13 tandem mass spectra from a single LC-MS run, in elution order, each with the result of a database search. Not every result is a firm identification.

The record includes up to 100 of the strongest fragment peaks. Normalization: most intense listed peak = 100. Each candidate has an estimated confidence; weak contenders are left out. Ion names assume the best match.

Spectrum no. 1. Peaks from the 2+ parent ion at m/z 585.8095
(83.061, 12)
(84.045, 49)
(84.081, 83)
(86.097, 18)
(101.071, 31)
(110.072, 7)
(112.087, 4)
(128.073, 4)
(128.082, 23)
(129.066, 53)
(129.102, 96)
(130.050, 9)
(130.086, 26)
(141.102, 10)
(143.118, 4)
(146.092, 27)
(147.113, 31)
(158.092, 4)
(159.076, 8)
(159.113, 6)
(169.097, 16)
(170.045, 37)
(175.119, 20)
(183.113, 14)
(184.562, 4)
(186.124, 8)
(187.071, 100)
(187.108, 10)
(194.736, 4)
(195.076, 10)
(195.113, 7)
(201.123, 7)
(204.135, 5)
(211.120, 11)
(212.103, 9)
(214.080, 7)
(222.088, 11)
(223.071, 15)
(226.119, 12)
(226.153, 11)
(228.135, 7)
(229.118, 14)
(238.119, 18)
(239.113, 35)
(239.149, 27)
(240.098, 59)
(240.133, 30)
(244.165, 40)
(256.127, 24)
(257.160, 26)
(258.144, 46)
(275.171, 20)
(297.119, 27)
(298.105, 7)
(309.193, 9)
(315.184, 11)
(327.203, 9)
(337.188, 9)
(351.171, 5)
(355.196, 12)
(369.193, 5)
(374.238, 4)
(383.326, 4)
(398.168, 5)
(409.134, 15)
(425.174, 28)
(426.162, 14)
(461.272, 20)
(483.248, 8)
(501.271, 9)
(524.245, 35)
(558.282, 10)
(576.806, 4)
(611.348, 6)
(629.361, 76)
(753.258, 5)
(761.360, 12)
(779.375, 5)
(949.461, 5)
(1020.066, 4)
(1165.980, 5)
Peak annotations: 147.113 is y1; 275.171 is y2; 374.238 is y3; 461.272 is y4; 629.361 is y6; 315.184 is y6^2; 129.102 is y1-18; 130.086 is y1-17; 257.160 is y2-18; 258.144 is y2-17; 611.348 is y6-18; 239.113 is b2-18; 240.098 is b2-17; 297.119 is b3-17; 425.174 is b4-18; 426.162 is b4-17; 524.245 is b5-18; 779.375 is b8-18; 101.071 is a1; 576.806 is precursor-18^2; 238.119 is internal-PAS-18; 256.127 is internal-PAS; 355.196 is internal-VPAS; 84.045 is imm E-18; 84.081 is imm K-17
Assignment: QQGEVPASVQK
Est. probability: 98%
Protein match: Mannitol-specific phosphotransferase enzyme IIA component (mtlA, A0A0B6AB38)
Residues the ladder does not order: Q1-V5, P6-A7

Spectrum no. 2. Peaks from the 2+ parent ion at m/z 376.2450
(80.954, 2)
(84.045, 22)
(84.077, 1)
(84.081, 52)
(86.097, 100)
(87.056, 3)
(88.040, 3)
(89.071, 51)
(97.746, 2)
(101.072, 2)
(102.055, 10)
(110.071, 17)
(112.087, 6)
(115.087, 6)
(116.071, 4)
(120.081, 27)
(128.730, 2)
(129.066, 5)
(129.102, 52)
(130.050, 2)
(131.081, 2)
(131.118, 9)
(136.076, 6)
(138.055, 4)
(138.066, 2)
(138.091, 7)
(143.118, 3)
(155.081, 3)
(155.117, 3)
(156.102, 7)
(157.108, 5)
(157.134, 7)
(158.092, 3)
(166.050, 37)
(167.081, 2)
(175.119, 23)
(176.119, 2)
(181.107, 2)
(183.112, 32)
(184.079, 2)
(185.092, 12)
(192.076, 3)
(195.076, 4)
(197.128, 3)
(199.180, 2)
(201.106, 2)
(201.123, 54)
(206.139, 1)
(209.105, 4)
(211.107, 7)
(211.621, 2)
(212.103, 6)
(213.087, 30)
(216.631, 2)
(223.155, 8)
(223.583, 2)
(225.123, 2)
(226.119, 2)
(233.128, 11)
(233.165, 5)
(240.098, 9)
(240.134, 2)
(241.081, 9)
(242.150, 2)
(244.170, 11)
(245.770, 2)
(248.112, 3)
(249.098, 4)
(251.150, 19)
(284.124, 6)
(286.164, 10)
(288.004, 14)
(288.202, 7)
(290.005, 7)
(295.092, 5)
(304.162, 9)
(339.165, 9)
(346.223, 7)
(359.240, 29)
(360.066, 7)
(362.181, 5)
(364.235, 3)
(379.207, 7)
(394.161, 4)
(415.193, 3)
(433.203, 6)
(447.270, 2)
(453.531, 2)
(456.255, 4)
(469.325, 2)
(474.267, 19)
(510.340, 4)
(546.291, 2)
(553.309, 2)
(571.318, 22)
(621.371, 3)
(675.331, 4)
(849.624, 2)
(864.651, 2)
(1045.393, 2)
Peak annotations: no assignments
Assignment: no reliable match

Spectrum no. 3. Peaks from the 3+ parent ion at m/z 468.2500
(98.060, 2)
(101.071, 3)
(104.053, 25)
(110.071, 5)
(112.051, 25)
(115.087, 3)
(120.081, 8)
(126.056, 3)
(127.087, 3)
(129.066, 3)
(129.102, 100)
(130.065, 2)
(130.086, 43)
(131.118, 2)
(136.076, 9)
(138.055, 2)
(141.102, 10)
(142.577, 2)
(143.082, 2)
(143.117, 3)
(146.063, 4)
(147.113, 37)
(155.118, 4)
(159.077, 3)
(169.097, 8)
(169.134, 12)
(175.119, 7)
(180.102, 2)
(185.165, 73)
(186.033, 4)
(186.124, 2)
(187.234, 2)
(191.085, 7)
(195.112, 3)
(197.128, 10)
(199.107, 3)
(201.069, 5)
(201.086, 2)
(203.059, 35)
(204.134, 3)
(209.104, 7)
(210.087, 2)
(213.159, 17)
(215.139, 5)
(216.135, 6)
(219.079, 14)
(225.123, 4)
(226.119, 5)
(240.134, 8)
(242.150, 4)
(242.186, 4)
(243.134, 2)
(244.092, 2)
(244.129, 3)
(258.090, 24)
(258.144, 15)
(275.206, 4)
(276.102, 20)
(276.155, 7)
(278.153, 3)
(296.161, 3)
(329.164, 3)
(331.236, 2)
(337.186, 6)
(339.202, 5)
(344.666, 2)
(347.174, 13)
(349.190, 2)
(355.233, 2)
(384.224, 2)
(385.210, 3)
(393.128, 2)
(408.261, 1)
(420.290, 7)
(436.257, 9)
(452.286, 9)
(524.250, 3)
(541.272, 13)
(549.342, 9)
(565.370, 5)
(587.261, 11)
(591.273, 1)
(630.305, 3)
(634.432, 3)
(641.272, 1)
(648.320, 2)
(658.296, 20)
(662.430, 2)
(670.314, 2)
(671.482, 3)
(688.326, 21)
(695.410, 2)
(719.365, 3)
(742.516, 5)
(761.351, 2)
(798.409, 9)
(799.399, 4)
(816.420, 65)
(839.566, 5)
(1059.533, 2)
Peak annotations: 147.113 is y1; 276.155 is y2; 719.365 is y6; 816.420 is y7; 1059.533 is y10; 213.159 is b2; 129.102 is y1-18; 130.086 is y1-17; 258.144 is y2-18; 798.409 is y7-18; 799.399 is y7-17; 185.165 is a2; 226.119 is internal-SGV-18; 244.129 is internal-SGV; 258.090 is internal-MSG-18; 276.102 is internal-MSG; 541.272 is internal-PATRD; 670.314 is internal-PATRDE; 104.053 is imm M
Assignment: LVMSGVPATRDEK
Est. probability: 90%
Protein match: Tannase and feruloyl esterase family protein (BG04_4406, A0A0B6AWL1)
Residues the ladder does not order: L1-V2, S4-V6, A8-D11

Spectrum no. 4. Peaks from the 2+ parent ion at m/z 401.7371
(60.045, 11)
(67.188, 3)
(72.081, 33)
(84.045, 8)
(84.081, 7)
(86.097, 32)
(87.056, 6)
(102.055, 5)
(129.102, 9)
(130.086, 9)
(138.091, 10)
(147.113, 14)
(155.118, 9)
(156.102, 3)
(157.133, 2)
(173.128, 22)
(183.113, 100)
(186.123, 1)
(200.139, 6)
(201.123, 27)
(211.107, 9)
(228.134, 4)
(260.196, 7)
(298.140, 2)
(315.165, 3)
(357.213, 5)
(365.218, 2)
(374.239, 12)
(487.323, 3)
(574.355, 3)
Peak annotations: 147.113 is y1; 260.196 is y2; 374.239 is y3; 487.323 is y4; 574.355 is y5; 129.102 is y1-18; 130.086 is y1-17; 357.213 is y3-17; 211.107 is b2-18; 298.140 is b3-18; 102.055 is a1; 201.123 is a2; 200.139 is internal-LN-28; 228.134 is internal-LN; 315.165 is internal-SLN; 60.045 is imm S; 72.081 is imm V; 84.045 is imm E-18; 84.081 is imm K-17; 86.097 is imm L/I; 87.056 is imm N
Assignment: EVSLNIK
Est. probability: 90%
Residues the ladder does not order: E1-V2

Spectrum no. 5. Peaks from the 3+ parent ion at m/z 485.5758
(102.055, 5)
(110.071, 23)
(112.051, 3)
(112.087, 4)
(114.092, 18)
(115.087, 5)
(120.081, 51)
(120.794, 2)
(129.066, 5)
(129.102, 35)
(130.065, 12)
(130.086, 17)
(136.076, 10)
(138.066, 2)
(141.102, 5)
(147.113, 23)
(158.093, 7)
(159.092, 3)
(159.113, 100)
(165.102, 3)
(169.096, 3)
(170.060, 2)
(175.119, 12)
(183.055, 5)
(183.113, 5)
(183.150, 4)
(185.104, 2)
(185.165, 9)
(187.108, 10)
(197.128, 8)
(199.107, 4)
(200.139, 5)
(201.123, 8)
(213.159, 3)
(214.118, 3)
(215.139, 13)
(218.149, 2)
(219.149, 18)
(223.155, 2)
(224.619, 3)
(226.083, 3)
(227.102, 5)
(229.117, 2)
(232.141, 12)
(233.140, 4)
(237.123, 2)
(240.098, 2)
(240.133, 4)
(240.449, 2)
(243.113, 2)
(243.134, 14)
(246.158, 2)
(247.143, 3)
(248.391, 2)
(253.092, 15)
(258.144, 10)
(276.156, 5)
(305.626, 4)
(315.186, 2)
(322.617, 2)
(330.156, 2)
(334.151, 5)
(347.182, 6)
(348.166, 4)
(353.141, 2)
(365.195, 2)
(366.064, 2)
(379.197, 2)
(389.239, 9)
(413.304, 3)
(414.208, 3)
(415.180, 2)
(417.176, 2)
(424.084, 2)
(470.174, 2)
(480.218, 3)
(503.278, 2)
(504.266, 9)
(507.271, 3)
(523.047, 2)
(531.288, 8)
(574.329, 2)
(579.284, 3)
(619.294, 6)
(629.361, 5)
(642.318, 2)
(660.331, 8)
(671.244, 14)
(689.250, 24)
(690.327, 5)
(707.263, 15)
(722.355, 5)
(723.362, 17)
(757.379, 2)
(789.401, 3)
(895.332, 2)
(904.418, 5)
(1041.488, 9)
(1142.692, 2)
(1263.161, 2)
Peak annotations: no assignments
Assignment: unidentified

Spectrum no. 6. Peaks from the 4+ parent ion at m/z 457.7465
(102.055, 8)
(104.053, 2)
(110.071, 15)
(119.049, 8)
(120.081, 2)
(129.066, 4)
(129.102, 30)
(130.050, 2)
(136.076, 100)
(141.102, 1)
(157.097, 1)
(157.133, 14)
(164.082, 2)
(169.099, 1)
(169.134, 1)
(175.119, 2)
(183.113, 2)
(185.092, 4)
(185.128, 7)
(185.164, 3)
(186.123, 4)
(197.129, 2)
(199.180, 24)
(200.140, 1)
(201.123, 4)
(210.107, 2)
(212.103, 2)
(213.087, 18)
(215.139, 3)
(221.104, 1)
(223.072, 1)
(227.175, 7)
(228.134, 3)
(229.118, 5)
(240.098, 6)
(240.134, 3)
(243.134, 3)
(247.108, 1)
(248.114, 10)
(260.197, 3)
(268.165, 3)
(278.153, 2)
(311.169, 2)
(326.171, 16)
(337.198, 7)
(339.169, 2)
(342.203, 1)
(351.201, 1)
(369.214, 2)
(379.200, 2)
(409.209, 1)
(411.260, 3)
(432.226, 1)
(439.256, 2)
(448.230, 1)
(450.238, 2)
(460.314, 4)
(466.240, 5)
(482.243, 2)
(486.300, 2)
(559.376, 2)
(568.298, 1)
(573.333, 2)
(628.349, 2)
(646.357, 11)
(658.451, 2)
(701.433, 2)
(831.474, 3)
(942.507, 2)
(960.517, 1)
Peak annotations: no assignments
Assignment: unknown
A peptide near this m/z would explain some peaks: LLALEGKPVATMK/3 at m/z 457.61, with 227.175 is b2; 278.153 is y2; 379.200 is y3; 450.238 is y4; 646.357 is y6; 831.474 is y8; 960.517 is y9

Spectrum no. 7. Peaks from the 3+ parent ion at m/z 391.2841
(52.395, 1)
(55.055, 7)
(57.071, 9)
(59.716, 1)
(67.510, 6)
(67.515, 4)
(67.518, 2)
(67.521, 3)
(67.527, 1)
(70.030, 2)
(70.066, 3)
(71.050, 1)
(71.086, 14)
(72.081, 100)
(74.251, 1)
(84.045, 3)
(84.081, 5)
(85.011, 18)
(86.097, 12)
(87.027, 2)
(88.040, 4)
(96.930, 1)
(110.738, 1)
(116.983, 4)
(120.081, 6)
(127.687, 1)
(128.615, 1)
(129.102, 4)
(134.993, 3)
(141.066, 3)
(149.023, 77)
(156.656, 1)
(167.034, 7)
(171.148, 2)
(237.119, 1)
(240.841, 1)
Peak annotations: no assignments
Assignment: unknown

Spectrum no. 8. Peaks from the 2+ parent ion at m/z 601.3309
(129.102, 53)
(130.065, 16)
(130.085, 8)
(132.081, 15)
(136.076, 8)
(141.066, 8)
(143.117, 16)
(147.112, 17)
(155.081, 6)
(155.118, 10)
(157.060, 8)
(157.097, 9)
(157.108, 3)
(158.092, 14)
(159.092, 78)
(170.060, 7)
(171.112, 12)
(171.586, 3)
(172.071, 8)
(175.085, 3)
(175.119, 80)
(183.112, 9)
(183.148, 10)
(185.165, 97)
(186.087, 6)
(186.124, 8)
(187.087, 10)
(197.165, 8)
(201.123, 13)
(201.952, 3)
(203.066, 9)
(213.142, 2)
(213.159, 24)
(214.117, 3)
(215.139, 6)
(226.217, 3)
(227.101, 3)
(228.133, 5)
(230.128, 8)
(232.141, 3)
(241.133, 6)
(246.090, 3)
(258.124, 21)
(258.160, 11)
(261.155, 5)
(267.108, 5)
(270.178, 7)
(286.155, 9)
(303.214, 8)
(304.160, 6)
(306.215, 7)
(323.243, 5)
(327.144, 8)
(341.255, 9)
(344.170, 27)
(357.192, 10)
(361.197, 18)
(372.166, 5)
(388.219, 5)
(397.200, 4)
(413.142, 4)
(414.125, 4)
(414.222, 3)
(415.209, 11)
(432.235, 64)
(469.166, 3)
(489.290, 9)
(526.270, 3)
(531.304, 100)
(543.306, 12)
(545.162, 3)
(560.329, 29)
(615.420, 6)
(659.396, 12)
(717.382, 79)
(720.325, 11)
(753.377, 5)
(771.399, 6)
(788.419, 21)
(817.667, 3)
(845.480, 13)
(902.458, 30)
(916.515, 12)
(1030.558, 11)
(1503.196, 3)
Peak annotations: no assignments
Assignment: no confident match

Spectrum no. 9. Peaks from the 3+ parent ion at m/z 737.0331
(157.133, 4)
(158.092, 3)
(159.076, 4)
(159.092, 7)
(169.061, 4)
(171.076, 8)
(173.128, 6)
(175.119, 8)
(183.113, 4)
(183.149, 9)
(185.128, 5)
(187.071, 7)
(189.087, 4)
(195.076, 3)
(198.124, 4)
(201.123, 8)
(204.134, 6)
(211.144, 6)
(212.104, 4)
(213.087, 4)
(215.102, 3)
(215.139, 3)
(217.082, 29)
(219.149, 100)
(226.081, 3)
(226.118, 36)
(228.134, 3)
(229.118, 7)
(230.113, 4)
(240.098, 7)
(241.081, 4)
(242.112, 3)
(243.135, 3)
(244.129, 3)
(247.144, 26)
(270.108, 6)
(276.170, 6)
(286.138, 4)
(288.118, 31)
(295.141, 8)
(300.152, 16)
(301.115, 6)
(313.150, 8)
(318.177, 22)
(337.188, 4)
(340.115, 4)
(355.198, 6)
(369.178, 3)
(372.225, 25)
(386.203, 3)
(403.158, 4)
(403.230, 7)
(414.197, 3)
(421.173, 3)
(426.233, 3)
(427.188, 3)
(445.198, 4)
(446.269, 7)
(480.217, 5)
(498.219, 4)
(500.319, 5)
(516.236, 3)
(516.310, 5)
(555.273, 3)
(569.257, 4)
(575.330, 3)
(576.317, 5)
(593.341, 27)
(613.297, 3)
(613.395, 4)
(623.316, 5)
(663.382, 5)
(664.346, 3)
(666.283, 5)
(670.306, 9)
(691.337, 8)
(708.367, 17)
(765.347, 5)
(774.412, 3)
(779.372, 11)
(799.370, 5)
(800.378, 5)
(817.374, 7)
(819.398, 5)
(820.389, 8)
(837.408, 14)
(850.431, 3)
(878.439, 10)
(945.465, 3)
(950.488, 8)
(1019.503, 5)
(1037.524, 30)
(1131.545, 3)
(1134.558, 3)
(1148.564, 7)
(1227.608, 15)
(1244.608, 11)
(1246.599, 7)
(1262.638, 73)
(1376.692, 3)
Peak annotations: 204.134 is y2; 318.177 is y3; 446.269 is y4; 593.341 is y5; 708.367 is y6; 837.408 is y7; 950.488 is y8; 1037.524 is y9; 1262.638 is y11; 1376.692 is y12; 247.144 is b2; 576.317 is y5-17; 691.337 is y6-17; 819.398 is y7-18; 820.389 is y7-17; 1019.503 is y9-18; 1148.564 is y10-17; 219.149 is a2; 157.133 is internal-AL-28; 159.076 is internal-DA-28; 173.128 is internal-VT-28; 183.113 is internal-VT-18; 185.128 is internal-AL; 187.071 is internal-DA; 189.087 is internal-TD-28; 198.124 is internal-PQ-28; 201.123 is internal-VT; 212.104 is internal-NP; 215.139 is internal-IE-28; 217.082 is internal-TD; 226.118 is internal-PQ; 229.118 is internal-LD; 243.135 is internal-IE; 270.108 is internal-TDA-18; 276.170 is internal-FK; 288.118 is internal-TDA; 295.141 is internal-PQS-18; 301.115 is internal-DAN; 313.150 is internal-PQS; 414.197 is internal-LDAN; 426.233 is internal-PQSI; 555.273 is internal-PQSIE; 670.306 is internal-PQSIED
Assignment: FVTDALDANPQSIEDFKNGK
Est. probability: 99%
Protein match: Aspartyl/glutamyl-tRNA(Asn/Gln) amidotransferase subunit B (gatB, A0A0B6AYD2)
Residues the ladder does not order: F1-V2, T3-A8, P10-Q11, G19-K20

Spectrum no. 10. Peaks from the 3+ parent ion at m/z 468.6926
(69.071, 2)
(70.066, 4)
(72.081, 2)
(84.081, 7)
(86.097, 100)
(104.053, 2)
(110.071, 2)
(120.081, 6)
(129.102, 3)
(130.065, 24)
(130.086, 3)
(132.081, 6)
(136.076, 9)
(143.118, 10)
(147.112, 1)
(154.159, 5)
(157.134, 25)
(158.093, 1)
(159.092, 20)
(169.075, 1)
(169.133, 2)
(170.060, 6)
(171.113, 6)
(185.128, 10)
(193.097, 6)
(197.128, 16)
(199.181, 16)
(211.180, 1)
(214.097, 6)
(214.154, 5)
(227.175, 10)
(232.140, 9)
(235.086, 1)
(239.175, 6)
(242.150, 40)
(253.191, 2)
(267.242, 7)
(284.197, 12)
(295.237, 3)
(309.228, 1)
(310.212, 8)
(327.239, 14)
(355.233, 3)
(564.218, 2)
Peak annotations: no assignments
Assignment: not identified

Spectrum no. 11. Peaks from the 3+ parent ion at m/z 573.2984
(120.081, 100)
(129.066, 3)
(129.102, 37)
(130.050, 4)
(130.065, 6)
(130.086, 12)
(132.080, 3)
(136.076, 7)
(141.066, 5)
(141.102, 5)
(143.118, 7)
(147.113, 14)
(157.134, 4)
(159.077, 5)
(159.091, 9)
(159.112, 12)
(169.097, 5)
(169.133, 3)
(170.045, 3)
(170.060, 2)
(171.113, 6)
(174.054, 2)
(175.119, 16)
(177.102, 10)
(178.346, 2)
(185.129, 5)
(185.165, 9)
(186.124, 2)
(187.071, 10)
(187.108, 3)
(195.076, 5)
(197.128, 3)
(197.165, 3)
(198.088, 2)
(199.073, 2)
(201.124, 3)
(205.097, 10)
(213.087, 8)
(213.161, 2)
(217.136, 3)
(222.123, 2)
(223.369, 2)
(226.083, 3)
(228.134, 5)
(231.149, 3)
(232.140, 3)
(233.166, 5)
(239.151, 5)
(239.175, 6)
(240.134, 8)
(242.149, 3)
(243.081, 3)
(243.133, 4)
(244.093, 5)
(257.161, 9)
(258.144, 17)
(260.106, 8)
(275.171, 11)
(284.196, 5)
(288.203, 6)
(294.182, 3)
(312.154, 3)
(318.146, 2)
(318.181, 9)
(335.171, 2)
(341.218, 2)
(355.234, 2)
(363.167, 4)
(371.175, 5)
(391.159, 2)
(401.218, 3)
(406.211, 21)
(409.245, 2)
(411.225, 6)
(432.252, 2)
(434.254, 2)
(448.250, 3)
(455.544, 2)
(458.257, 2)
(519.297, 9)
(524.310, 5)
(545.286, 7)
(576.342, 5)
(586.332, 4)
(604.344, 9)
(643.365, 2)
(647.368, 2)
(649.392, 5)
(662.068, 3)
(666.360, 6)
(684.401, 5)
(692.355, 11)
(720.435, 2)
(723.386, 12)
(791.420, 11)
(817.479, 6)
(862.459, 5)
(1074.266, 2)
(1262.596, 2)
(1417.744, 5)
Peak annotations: no assignments
Assignment: unidentified
A peptide near this m/z would explain some peaks: VALAVFPAAMR/2 at m/z 573.33, with 171.113 is b2; 175.119 is y1; 284.196 is b3; 355.234 is b4; 545.286 is y5; 692.355 is y6; 791.420 is y7; 862.459 is y8

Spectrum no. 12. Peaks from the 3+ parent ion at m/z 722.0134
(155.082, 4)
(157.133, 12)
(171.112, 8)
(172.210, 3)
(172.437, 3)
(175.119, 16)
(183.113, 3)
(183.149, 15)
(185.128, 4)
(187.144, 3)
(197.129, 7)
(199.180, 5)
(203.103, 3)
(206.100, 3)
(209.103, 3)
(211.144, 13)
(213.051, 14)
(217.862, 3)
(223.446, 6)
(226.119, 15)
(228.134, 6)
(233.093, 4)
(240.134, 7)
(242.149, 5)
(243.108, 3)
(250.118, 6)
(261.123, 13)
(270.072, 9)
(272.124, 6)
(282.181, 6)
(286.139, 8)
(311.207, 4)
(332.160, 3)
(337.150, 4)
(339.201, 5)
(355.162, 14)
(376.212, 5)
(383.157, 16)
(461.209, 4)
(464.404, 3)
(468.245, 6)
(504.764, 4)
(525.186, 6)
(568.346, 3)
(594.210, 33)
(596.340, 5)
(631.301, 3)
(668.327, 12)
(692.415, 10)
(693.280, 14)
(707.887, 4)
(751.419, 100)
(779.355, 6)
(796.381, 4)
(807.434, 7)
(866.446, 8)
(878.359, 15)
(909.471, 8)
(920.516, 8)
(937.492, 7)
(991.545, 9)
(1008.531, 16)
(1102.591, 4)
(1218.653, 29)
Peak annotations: no assignments
Assignment: unknown

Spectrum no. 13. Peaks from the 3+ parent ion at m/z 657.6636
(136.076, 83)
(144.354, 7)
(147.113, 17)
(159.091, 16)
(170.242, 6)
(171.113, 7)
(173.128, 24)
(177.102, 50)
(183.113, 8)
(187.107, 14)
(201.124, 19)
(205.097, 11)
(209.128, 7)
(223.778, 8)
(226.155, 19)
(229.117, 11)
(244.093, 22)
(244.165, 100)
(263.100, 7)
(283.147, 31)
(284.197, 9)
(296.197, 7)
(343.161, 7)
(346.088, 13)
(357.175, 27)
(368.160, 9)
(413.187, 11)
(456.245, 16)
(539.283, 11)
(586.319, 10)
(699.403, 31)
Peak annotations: 147.113 is y1; 244.165 is y2; 586.319 is y5; 699.403 is y6; 205.097 is b2; 368.160 is b3; 226.155 is y2-18; 177.102 is a2; 173.128 is internal-LS-28; 183.113 is internal-LS-18; 201.124 is internal-LS; 229.117 is internal-ID; 244.093 is internal-DQ; 263.100 is internal-FD; 343.161 is internal-DQV; 346.088 is internal-DDD; 357.175 is internal-IDQ; 456.245 is internal-IDQV; 136.076 is imm Y
Assignment: GFYFDDDVLSIIDQVPK
Est. probability: 90%
Protein match: HTH domain protein (BG04_6014, A0A0B6A935)
Residues the ladder does not order: G1-F2, F4-I11, D13-V15

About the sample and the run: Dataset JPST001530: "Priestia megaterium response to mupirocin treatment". Organism: Priestia megaterium NBRC 15308 = ATCC 14581. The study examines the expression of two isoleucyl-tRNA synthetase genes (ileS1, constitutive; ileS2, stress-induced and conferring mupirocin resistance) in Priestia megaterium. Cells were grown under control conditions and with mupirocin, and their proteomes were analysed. Proteomic analysis of Priestia megaterium cells on a Q Exactive mass spectrometer. Experimental condition: strain: NBRC 15308 (ATCC 14581). The protease used was trypsin. The instrument was Q Exactive.